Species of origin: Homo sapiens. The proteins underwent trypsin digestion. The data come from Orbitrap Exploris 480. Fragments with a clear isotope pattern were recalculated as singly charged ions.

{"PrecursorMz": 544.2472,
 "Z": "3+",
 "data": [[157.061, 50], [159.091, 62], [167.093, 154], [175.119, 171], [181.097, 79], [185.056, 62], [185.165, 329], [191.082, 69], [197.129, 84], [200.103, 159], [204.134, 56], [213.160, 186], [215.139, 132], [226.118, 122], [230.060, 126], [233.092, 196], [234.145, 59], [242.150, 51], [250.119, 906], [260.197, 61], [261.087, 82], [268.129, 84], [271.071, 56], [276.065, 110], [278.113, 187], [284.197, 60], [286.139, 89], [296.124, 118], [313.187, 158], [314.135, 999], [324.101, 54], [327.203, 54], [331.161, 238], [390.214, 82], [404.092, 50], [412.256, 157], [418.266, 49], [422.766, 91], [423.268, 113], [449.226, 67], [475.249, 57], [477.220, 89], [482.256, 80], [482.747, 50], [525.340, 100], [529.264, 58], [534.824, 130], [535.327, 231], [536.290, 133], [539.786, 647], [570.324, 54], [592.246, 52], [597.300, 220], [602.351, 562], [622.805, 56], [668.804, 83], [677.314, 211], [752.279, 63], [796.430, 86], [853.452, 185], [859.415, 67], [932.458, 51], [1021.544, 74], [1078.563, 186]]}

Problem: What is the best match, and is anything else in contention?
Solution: NYC[+57.0215]DPQGH[+57.0215]PSTGLK (prob. 0.90)

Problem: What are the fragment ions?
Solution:
- a2, 250.119
- y10^2, 539.786
- y6, 602.351
- y11^2, 597.300
- y12^2, 677.314
- b2, 278.113
- y10, 1078.563
- y8, 853.452
- internal-PST, 286.139
- internal-PQGH[+57.0215], 477.220
- y7, 796.430
- internal-PST-H2O, 268.129
- y12-NH3^2, 668.804
- b2-NH3, 261.087
- y9-H2O^2, 482.256
- y2, 260.197
- y9-NH3^2, 482.747
- y4, 418.266